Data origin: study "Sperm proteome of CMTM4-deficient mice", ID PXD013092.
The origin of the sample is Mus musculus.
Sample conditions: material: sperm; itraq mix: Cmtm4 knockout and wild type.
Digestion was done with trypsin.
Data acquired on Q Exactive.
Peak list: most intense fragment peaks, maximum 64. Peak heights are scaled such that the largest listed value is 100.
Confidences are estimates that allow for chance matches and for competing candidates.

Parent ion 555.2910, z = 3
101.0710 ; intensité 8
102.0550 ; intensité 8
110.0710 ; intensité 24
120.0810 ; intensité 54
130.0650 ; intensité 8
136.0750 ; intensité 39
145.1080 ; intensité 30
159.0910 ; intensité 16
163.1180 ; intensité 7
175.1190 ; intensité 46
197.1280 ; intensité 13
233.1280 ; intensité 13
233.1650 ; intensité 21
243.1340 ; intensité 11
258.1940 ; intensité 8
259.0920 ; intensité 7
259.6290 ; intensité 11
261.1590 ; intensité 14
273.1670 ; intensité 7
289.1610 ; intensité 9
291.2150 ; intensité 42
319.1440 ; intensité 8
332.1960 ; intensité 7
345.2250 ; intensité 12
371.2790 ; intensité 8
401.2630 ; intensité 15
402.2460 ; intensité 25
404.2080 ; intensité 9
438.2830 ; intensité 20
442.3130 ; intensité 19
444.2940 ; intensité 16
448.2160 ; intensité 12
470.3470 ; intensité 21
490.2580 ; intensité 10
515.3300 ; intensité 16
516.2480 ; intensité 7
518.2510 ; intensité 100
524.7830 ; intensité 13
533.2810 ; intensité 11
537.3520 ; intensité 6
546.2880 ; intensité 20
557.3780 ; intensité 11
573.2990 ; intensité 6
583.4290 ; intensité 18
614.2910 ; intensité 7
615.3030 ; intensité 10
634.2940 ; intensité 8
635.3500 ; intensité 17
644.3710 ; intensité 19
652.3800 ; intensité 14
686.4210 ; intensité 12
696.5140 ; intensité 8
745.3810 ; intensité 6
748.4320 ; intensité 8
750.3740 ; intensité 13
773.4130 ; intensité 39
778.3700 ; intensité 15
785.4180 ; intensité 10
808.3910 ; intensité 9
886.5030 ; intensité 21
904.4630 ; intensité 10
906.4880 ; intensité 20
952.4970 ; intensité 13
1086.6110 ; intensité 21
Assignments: y1 (175.1190) | y2 (289.1610) | y3 (402.2460) | y4 (515.3300) | y5 (644.3710) | y6 (773.4130) | y7 (886.5030) | b1 (273.1670) | b2 (404.2080) | b3 (518.2510) | b4 (615.3030) | b5 (778.3700) | a3 (490.2580) | a5 (750.3740) | internal-PYIEEI (745.3810) | imm(Q) (101.0710) | imm(E) (102.0550) | imm(Y) (136.0750) | tag ion (145.1080)
Rank 1: (itraq4)-QMNPYIEEILNR
Reliability: confident
PTMs: an iTRAQ 4-plex tag on the N-terminus; Formula: C70[13C]3H118N19[15N]O22S; Calculated mass: 1662.8521 Da; Mass error: -0.6 ppm; Matched intensity: 40%; Bonds covered: 11 of 11; Protein's organism: Mus musculus